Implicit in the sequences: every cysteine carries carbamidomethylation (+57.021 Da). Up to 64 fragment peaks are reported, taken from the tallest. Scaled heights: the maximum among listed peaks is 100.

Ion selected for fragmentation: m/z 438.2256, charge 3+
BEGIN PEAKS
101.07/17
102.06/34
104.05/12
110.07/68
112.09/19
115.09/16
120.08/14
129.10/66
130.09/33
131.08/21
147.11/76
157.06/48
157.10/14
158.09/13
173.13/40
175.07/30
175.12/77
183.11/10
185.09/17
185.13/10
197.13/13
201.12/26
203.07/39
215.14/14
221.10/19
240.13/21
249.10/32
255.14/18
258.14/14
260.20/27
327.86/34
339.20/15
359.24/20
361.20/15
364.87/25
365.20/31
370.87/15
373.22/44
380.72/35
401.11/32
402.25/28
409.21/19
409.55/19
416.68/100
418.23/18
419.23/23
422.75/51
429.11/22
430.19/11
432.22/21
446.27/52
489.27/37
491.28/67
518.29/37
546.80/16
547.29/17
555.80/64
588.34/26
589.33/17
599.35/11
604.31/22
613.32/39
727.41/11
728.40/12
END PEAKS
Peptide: SDEHVRTELAR
Certainty: near certain
Alternative assignments: none found
Modifications: none
Formula: C53H89N19O20
Calculated mass: 1311.6531 Da
Explained intensity: 40%
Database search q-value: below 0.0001
Observed mass: 1311.655 Da
Residues the ladder does not order: T7-E8, L9-A10
Peak identities: 175.12 is y1; 110.07 is immonium H; 491.28 is y8^2; 555.80 is y9^2; 422.75 is y7^2; 373.22 is y6^2; 613.32 is y10^2; 203.07 is b2; 327.86 is y8^3; 102.06 is immonium E; 175.07 is a2; 604.31 is y10-H2O^2; 432.22 is parent-H2O^3; 359.24 is y3; 112.09 is immonium R-NH3; 409.55 is y10^3+i; 409.21 is y10^3; 589.33 is y5; 547.29 is y9-NH3^2; 546.80 is y9-H2O^2; 370.87 is y9^3; 158.09 is y1-NH3

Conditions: Sample: Mus musculus. Retinal proteomes of inherited retinal degeneration mouse models were compared with age- and sex-matched wild-type mice to find shared disease pathways and possible drug targets in retinitis pigmentosa. This set holds the rd10 cohort reared in darkness to postnatal day 28, then moved to cyclic light and sampled at postnatal day 38, with 6 rd10 and 6 wild-type retinas analysed by data-dependent acquisition. The sample: material: retina; genotype: wild type; health: healthy; time: postnatal day 38; setting: dark rearing to postnatal day 28, then cyclic light rearing for 9 days; sex: female. Peptides were generated by digestion with trypsin. Fragment spectra were generated by HCD and measured on Q Exactive.